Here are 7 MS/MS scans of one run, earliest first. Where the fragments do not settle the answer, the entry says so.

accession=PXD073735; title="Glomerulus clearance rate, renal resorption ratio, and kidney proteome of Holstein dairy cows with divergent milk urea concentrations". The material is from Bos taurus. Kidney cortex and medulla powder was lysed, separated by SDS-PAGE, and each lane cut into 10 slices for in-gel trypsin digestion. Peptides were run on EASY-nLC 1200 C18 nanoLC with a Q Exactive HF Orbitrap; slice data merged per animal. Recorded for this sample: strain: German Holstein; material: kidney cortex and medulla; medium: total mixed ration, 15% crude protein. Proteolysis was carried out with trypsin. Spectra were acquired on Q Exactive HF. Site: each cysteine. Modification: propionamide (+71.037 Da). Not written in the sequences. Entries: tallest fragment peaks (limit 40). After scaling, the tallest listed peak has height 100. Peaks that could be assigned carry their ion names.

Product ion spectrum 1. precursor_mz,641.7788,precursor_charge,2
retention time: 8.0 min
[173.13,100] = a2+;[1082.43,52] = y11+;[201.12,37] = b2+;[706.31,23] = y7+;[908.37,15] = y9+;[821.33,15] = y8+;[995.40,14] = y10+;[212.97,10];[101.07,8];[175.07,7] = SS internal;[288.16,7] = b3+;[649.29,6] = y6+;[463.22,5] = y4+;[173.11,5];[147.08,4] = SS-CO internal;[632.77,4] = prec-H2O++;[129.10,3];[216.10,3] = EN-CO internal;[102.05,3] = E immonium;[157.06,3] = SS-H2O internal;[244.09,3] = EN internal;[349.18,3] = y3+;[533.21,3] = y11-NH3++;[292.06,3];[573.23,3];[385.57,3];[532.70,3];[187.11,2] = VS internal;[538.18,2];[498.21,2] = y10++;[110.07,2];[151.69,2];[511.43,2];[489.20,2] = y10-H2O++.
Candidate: TVSSSN[Deamidated]GGENSSR
Estimated confidence: 0.99
Could also be: none
Source protein: PEST proteolytic signal-containing nuclear protein (PCNP, Q32PF3) | Location: 35-47 | Protein's organism: Bos taurus | Residues whose order the peaks leave open: T1-V2, G8-E9, S11-R13

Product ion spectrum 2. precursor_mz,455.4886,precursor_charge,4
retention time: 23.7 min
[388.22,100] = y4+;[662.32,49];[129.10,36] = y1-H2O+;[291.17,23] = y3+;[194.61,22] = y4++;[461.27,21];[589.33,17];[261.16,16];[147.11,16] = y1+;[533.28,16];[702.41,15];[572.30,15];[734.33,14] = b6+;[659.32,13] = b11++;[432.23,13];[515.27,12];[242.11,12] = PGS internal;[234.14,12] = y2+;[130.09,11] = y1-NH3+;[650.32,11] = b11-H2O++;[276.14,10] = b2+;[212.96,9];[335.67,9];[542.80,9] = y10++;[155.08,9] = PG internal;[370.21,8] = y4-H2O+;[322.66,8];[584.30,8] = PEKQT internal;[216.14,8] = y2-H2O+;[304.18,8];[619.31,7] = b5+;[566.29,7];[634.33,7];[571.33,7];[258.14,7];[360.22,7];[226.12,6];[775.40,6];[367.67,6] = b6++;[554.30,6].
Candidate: M[Oxidation]KLTEDPEKQTLPGSK with an M+1 precursor
Estimated confidence: 0.99
Could also be: none
Residues whose order the peaks leave open: M1-K2, L3-E5, P7-T11

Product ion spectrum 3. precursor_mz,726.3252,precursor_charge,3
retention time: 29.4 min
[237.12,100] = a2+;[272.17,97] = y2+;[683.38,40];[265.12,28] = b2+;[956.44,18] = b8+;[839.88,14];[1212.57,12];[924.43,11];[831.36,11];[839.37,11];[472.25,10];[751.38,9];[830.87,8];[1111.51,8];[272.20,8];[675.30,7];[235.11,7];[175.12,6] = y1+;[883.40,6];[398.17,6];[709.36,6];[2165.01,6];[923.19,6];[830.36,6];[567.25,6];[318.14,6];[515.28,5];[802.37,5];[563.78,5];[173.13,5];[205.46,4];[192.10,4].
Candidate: YTSAFRTEN[Deamidated]SDADYPWPR
Estimated confidence: 0.45
Could also be: YTSAFRTENSDADYPWPR with an M+1 precursor, 0.15; HYKSTAEADDWSNPSSEPR, 0.10; something else, 0.30

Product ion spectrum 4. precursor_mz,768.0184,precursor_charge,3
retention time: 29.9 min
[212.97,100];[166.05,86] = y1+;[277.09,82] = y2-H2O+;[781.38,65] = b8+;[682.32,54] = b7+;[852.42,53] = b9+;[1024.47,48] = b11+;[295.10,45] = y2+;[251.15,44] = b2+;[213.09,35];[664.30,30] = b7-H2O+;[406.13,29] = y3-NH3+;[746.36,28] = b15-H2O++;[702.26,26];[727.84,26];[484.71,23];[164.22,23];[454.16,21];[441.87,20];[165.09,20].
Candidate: LHEGSSAVAN[Deamidated]GVEEKAPEAQEM[Oxidation] with an M+2 precursor
Estimated confidence: 0.90
Could also be: none
Source protein: Septin 9 (SEPTIN9, A0A3Q1MB56) | Location: 564-585 | Protein's organism: Bos taurus | Residues whose order the peaks leave open: L1-H2, E3-A7, N10-G11, V12-Q20

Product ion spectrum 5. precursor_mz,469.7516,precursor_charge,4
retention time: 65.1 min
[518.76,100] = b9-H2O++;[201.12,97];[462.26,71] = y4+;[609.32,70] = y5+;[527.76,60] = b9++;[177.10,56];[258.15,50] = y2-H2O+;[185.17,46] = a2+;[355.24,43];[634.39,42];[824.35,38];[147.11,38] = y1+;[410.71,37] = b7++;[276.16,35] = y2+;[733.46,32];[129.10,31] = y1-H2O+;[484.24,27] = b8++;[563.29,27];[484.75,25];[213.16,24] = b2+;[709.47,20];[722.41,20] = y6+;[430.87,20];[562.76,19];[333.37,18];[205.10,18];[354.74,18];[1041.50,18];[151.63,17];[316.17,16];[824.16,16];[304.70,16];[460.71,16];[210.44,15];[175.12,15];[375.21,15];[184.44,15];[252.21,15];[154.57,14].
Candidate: VIAHFHDFSVLFSVEK with an M+1 precursor
Estimated confidence: 0.99
Could also be: none
Source protein: VPS35 endosomal protein-sorting factor-like (VPS35L, A0ABI0NJF3) | Location: 553-568 | Protein's organism: Bos taurus | Residues whose order the peaks leave open: V1-I2, A3-D7, S13-V14

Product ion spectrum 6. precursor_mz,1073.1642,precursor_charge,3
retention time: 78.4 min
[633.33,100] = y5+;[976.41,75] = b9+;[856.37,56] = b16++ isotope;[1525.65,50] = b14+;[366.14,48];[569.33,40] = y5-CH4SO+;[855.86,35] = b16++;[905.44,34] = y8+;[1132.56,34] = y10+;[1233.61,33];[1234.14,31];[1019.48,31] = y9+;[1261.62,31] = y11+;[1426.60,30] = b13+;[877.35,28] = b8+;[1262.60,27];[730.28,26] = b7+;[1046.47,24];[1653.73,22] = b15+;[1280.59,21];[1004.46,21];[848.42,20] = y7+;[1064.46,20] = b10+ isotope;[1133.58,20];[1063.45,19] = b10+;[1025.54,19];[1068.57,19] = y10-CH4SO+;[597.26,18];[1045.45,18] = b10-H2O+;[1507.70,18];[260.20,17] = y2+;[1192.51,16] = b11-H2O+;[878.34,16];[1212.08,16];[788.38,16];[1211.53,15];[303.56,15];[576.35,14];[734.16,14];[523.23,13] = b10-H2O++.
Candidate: HGFESGDFVSFSEVQGMIELNGSQPM[Oxidation]EIK with an M+2 precursor
Estimated confidence: 0.95
Could also be: none
Source protein: Ubiquitin-like modifier-activating enzyme 1 (UBA1, A3KMV5) | Location: 240-268 | Protein's organism: Bos taurus | Residues whose order the peaks leave open: H1-D7, F11-E13, M17-I18, S23-Q24, P25-E27, I28-K29

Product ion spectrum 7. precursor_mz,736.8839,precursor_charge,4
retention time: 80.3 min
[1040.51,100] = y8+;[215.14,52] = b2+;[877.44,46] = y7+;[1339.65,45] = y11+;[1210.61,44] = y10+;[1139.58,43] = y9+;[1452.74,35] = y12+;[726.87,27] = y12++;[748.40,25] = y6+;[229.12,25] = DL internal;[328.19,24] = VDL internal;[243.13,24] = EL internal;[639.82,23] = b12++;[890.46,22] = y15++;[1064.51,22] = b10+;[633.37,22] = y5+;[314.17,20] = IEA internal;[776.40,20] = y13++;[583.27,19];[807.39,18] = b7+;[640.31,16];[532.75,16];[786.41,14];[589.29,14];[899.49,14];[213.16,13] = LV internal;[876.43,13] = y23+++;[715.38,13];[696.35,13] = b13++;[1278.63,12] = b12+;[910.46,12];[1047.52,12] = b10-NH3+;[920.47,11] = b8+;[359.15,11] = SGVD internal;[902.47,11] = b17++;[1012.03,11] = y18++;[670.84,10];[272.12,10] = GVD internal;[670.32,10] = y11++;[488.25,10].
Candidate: LTTSM[Oxidation]KELSGVDLVIEAVYEDMNLKK with an M+2 precursor
Estimated confidence: 0.99
Could also be: none
Source protein: Peroxisomal bifunctional enzyme (EHHADH, A0AAA9SND8) | Location: 365-390 | Protein's organism: Bos taurus | Residues whose order the peaks leave open: L1-T2, S4-E7, S9-G10, M22-K26